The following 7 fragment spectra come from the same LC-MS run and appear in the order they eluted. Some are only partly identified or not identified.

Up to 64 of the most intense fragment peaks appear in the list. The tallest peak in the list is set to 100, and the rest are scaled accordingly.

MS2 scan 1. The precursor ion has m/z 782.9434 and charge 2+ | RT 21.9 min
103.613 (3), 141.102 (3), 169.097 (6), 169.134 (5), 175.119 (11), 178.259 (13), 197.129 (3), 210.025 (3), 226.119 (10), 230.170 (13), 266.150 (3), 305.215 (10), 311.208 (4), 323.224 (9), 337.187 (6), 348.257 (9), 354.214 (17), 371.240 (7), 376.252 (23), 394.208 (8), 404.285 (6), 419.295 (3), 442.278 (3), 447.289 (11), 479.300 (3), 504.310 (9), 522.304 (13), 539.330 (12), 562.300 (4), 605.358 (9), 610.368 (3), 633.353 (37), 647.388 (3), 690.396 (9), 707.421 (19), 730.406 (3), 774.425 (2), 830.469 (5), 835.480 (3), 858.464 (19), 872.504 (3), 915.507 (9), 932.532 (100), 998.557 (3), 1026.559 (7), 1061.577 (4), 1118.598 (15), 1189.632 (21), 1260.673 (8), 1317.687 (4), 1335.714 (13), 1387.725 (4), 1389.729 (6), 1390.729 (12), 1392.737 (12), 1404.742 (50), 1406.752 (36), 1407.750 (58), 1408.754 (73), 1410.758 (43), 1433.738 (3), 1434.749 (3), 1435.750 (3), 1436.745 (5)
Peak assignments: y1 +R (175.12) | y3 +PV (371.24) | y4 +A (442.28) | y5 +P (539.33) | y6 +A (610.37) | y7 +P (707.42) | y7(2+) (354.21) | y8 +Q (835.48) | y9 +P (932.53) | y10 +E (1061.58) | y11 +G (1118.60) | y12 +A (1189.63) | b1 +(+304.21)-A (376.25) | b2 +A (447.29) | b3 +G (504.31) | b4 +E (633.35) | b5 +P (730.41) | b6 +Q (858.46) | b8 +PA (1026.56) | y5-17 (522.30) | y7-17 (690.40) | y9-17 (915.51) | a1 (348.26) | a2 (419.30) | a4 (605.36) | a6 (830.47) | a8 (998.56) | p-17(2+) (774.43) | internal PA-28 (141.10) | internal PA (169.10) | internal PV-28 (169.13) | internal PV (197.13) | internal PQ (226.12) | internal PAP (266.15) | internal PAPA (337.19) | internal PQPA (394.21) | internal PQPAPA (562.30) | tag ion (305.22)
Proposed sequence: (+304.21)-AAGEPQPAPAPVR (99%)
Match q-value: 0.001
From protein: Troponin I, cardiac muscle (Tnni3, P48787)
Peptide ends: one end was not made by the enzyme

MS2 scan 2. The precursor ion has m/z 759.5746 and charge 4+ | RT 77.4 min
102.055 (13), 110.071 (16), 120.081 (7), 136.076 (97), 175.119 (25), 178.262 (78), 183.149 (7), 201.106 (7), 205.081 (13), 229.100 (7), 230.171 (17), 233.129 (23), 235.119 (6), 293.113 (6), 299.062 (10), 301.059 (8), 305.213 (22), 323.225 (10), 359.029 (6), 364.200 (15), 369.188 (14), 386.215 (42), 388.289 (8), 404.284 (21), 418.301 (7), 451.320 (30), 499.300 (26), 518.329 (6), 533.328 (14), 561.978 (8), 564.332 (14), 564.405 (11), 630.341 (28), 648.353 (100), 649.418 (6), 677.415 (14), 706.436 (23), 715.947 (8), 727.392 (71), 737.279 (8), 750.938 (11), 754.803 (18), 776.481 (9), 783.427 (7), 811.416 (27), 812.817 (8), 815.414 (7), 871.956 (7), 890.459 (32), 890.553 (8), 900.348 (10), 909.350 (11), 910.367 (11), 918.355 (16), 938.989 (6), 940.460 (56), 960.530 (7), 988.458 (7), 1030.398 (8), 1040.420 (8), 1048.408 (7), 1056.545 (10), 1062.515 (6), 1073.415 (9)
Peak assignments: y1 +R (175.12) | y3 +PN (386.22) | y4 +L (499.30) | y5 +M (630.34) | y6 +P (727.39) | y6(2+) (364.20) | y7 +Y (890.46) | y13(2+) (754.80) | y16(2+) +PDD (918.36) | y18(2+) +PY (1048.41) | b1 +(+304.21)-V (404.28) | b2 +E (533.33) | b3 +D (648.35) | b4 +Y (811.42) | b5 +E (940.46) | y3-17 (369.19) | y16-18(2+) (909.35) | a4 (783.43) | internal PM-28 (201.11) | internal PM (229.10) | internal YE (293.11) | E immonium (102.06) | Y immonium (136.08) | tag ion (305.21)
Proposed sequence: (+304.21)-VEDYEPYPDDGMGYGDYPMLPNR and a calcium ion in place of two protons (+37.947 Da), position not fixed by the fragments (90%)

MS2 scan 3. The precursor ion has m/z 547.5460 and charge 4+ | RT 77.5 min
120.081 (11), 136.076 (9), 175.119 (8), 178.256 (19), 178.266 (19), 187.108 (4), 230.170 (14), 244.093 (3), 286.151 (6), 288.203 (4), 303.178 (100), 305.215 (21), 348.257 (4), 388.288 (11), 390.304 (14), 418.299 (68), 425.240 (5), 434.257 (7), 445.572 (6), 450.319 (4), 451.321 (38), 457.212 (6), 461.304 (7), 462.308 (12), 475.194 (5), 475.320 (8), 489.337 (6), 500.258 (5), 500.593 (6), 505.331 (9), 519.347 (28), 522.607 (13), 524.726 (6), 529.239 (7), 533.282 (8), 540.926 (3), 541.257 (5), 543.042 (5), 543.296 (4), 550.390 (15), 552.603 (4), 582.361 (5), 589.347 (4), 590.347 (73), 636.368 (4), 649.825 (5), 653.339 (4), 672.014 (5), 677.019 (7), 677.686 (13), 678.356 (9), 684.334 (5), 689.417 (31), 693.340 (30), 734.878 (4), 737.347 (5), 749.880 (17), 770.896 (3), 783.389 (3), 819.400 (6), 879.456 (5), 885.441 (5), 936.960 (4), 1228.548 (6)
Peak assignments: y1 +K(+304.21) (451.32) | y2 +V (550.39) | y8(2+) (649.83) | y9(2+) +S (693.34) | y10(2+) +I (749.88) | y13(2+) +GDV (885.44) | b1 +(+304.21)-L (418.30) | b2 +G (475.32) | b3 +D (590.35) | b4 +V (689.42) | y4-17 (783.39) | y9-18(2+) (684.33) | a1 (390.30) | p-18(4+) (543.04) | p-17(4+) (543.30) | tag ion (305.22)
Proposed sequence: (+304.21)-LGDVISIQPC(+57.02)PDVK(+304.21) and a calcium ion in place of two protons (+37.947 Da), position not fixed by the fragments (90%)
From protein: Transitional endoplasmic reticulum ATPase (Vcp, Q01853)

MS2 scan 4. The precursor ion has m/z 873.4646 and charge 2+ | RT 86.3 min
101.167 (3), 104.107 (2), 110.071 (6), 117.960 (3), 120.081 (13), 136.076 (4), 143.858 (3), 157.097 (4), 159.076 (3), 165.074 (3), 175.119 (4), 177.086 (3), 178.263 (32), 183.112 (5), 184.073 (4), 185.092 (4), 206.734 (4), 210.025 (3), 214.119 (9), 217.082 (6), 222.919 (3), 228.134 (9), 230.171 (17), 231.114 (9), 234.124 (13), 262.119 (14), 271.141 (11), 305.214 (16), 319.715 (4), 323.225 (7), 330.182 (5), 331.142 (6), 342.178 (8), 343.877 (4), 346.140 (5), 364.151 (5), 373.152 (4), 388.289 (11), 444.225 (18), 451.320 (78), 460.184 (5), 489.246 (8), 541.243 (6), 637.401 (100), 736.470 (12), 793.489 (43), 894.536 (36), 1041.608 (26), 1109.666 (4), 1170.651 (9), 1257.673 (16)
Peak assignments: y1 +K(+304.21) (451.32) | y2 +W (637.40) | y3 +V (736.47) | y4 +G (793.49) | y5 +T (894.54) | y6 +F (1041.61) | y7 +E (1170.65) | y8 +S (1257.67) | b3 +AGV (228.13) | b4 +N (342.18) | b5 +F (489.25) | internal GV (157.10) | internal TG (159.08) | internal VN (214.12) | internal SE (217.08) | internal NF-28 (234.12) | internal NF (262.12) | internal GVN (271.14) | internal FSE-18 (346.14) | internal FSE (364.15) | internal TGVW (444.23) | F immonium (120.08) | tag ion (305.21)
Proposed sequence: AGVNFSEFTGVWK(+304.21) (99%)
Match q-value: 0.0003
From protein: Programmed cell death protein 6 (Pdcd6, P12815)

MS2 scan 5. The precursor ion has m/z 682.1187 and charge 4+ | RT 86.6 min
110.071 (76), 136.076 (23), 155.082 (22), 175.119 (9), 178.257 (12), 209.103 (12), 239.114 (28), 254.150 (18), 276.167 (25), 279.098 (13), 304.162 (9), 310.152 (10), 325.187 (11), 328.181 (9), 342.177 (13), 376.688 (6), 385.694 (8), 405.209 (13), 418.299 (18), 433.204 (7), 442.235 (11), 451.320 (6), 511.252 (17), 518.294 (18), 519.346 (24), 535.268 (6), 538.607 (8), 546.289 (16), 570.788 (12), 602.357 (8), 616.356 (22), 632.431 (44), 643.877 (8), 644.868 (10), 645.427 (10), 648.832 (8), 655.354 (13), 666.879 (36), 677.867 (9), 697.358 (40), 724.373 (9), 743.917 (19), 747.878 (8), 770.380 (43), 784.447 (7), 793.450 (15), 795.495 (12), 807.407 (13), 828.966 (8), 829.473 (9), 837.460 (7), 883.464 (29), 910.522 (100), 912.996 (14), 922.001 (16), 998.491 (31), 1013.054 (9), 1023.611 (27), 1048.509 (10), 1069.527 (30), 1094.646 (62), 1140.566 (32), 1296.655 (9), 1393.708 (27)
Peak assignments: y1 +R (175.12) | y2 +T (276.17) | y3 +E (405.21) | y4 +I (518.29) | y5 +H (655.35) | y5(2+) (328.18) | y6 +S(+27.99) (770.38) | y6(2+) (385.69) | y7 +L (883.46) | y7(2+) (442.24) | y8 +D (998.49) | y9 +A (1069.53) | y9(2+) (535.27) | y10 +A (1140.57) | y10(2+) (570.79) | y12 +GV (1296.66) | y12(2+) (648.83) | y13 +P (1393.71) | y13(2+) (697.36) | y14(2+) +T (747.88) | b1 +(+304.21)-L (418.30) | b2 +T (519.35) | b3 +L (632.43) | b4 +Y (795.50) | b5 +D (910.52) | b6 +I (1023.61) | b7 +A (1094.65) | b8(2+) +H (616.36) | b9(2+) +T (666.88) | b11(2+) +PG (743.92) | b12(2+) +V (793.45) | b13(2+) +A (828.97) | b15(2+) +AD (922.00) | y6-18(2+) (376.69) | y15-18(2+) (807.41) | b12-18(2+) (784.45) | b15-18(2+) (913.00) | p-17(4+) (677.87) | internal PG (155.08) | internal AH (209.10) | internal HT (239.11) | internal PGV (254.15) | internal YD (279.10) | internal AHT (310.15) | internal PGVA (325.19) | internal PGVAAD (511.25) | H immonium (110.07) | Y immonium (136.08) | b13(2+) 13C (829.47)
Proposed sequence: (+304.21)-LTLYDIAHTPGVAADLS(+27.99)HIETR (90%)
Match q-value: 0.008
From protein: Malate dehydrogenase, mitochondrial (Mdh2, P08249)

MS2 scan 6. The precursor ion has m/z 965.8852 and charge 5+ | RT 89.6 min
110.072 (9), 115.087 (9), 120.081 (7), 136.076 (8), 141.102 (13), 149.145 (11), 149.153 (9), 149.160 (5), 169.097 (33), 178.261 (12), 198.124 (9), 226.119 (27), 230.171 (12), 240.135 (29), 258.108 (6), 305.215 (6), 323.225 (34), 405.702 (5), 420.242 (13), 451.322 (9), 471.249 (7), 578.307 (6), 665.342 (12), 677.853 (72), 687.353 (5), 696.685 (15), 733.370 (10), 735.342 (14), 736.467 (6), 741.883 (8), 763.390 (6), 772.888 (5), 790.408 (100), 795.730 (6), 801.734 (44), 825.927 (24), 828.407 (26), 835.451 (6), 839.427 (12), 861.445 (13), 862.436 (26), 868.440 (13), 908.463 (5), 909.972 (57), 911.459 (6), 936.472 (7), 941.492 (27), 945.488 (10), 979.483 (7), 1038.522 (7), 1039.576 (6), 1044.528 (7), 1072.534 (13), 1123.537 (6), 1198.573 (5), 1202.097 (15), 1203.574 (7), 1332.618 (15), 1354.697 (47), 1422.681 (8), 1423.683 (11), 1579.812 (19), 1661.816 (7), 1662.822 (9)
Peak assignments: y3 +K(+304.21)ER (736.47) | b1 +(+304.21)-D (420.24) | b3 +AS (578.31) | b4 +S (665.34) | b5 +Y (828.41) | b6 +L (941.49) | b7 +M (1072.53) | b8 +M (1203.57) | b9 +E (1332.62) | b10(2+) +H (735.34) | H immonium (110.07) | F immonium (120.08) | Y immonium (136.08) | tag ion (305.22)
Proposed sequence: (+304.21)-DASSYLMMEHVSGALSDLSFGEAPAAPQPSM(+15.99)SSEERK(+304.21)ER at M+3 (60%); alternatively (+304.21)-DASSYLMMEHVSGALSDLSFGEAP(+15.99)AAPQPSMSSEERK(+304.21)ER at M+3 (5%); alternatively (+304.21)-DASSYLMMEHVSGALSDLSFGEAPAAP(+15.99)QPSMSSEERK(+304.21)ER at M+3 (5%); alternatively (+304.21)-DASSYLMMEHVSGALSDLSFGEAPAAPQP(+15.99)SMSSEERK(+304.21)ER at M+3 (5%); alternatively other (25%)
The fragments leave the site open.

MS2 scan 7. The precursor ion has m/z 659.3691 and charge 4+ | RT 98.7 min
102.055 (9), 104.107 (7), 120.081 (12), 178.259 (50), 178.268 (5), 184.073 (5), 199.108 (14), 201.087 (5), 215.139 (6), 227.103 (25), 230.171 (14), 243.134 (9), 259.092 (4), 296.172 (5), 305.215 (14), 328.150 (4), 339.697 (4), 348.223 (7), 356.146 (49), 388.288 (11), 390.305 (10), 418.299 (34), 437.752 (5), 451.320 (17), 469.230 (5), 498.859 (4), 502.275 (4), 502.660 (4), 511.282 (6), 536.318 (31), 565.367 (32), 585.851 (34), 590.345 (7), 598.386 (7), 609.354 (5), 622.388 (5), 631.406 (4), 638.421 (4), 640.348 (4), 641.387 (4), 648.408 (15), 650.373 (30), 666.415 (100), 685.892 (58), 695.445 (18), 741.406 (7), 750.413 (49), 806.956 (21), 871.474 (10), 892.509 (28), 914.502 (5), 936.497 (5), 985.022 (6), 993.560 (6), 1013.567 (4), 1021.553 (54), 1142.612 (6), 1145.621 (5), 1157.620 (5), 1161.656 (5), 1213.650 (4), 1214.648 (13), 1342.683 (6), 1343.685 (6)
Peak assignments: y1 +K(+304.21) (451.32) | y2 +F (598.39) | y3 +P (695.45) | y3(2+) (348.22) | y6(2+) +GRY (536.32) | y7(2+) +V (585.85) | y8(2+) +E (650.37) | y9(2+) +A (685.89) | y10(2+) +E (750.41) | y11(2+) +L (806.96) | y12(2+) +E (871.47) | b1 +(+304.21)-I (418.30) | b2 +F (565.37) | b3 +T (666.42) | b5 +PE (892.51) | b6 +E (1021.55) | y10-18(2+) (741.41) | b3-18 (648.41) | a1 (390.31) | a3 (638.42) | a6 (993.56) | internal TP (199.11) | internal EA (201.09) | internal EL-28 (215.14) | internal PE (227.10) | internal EL (243.13) | internal EE (259.09) | internal TPE (328.15) | internal PEE (356.15) | internal PEEL (469.23) | E immonium (102.06) | F immonium (120.08) | tag ion (305.22)
Proposed sequence: (+304.21)-IFTPEELEAEVGRYPFK(+304.21) at M+1 (99%)
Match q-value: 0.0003
From protein: Heat shock 70 kDa protein 13 (Hspa13, Q8BM72)

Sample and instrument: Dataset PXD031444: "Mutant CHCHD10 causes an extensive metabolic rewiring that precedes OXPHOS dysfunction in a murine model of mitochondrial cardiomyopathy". Sample: Mus musculus. Heart tissue was minced, homogenized and lysed in 9 M urea, 50 mM Tris pH 8 with phosphatase and protease inhibitors. LC-MS/MS was run on an Orbitrap Fusion Lumos. Sample details: material: heart. The enzyme used for digestion was trypsin. Note that the data were acquired on Orbitrap Fusion Lumos with HCD fragmentation.